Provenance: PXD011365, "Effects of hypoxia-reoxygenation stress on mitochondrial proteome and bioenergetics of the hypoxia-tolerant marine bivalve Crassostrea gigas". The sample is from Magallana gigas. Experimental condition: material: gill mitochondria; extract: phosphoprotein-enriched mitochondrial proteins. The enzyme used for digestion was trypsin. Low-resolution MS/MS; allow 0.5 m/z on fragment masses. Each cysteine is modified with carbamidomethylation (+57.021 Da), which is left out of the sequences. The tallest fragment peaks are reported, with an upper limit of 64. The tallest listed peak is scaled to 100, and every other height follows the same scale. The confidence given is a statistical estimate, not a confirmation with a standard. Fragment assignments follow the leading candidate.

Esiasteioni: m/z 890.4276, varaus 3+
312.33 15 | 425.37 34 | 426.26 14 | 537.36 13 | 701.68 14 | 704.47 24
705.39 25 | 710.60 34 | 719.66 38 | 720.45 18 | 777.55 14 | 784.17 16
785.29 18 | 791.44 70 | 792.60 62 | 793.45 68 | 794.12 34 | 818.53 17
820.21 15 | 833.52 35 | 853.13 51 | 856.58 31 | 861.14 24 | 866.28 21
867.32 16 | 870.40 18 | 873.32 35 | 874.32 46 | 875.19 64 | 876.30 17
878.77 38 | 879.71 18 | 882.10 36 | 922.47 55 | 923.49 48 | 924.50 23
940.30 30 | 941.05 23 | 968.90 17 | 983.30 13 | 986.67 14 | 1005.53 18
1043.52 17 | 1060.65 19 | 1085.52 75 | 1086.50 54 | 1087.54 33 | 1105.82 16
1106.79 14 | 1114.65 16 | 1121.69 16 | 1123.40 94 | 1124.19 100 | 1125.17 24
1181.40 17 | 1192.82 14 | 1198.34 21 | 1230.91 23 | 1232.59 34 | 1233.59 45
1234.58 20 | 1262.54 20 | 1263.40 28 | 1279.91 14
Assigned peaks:
b4 425.37
y6 704.47
b13-H2O++ 710.60
b13++ 719.66
b14-H2O++ or y13++ 784.17
y7 791.44
y22+++ 853.13
b15++ 874.32
y8 922.47
b16++ 940.30
b9 1005.53
y9 1085.52
y9 M+1 1086.50
b19++ 1105.82
y19++ 1123.40
y10 1232.59
Candidates, best first:
- IPVDPKPEEPTSFFYMSEDALEK (confidence 0.99)
Monoisotopic mass: 2668.2618 Da | Intensity explained: 35% | Cleavages seen: 9 of 22 | Observed mass: 2668.261 Da | Residues whose order the peaks leave open: P2-D4, P5-E9, P10-F13, E18-D19, A20-K23